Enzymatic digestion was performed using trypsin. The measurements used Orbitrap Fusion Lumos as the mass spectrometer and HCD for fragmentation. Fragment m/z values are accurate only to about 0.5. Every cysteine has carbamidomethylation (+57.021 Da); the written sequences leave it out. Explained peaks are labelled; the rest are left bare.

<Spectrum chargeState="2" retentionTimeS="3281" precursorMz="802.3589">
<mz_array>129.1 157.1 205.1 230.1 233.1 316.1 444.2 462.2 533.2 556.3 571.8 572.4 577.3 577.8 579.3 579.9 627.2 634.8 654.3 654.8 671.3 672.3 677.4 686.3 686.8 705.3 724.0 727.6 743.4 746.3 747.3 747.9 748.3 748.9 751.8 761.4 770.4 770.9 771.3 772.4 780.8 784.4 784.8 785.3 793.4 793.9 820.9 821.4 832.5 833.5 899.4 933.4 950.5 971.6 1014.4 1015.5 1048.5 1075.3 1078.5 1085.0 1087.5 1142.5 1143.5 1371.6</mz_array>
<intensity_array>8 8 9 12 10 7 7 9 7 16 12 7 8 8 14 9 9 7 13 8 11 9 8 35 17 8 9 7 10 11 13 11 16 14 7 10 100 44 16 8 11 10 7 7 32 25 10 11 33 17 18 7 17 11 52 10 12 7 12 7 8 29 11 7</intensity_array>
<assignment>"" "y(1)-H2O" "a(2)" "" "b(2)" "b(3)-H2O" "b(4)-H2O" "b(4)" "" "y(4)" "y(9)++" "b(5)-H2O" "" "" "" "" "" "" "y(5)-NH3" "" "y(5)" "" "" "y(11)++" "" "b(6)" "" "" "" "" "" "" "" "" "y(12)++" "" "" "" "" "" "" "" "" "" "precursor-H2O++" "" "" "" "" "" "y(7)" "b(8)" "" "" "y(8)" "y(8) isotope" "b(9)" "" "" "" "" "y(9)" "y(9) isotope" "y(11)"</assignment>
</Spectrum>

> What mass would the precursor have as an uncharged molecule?
In daltons, 1602.703, from (m/z − 1.00728) × 2.

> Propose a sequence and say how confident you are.
TMTQKDVEDM[Oxidation]FSR
Est. probability: 99%

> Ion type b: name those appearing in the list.
b2, b4, b6, b8 and b9.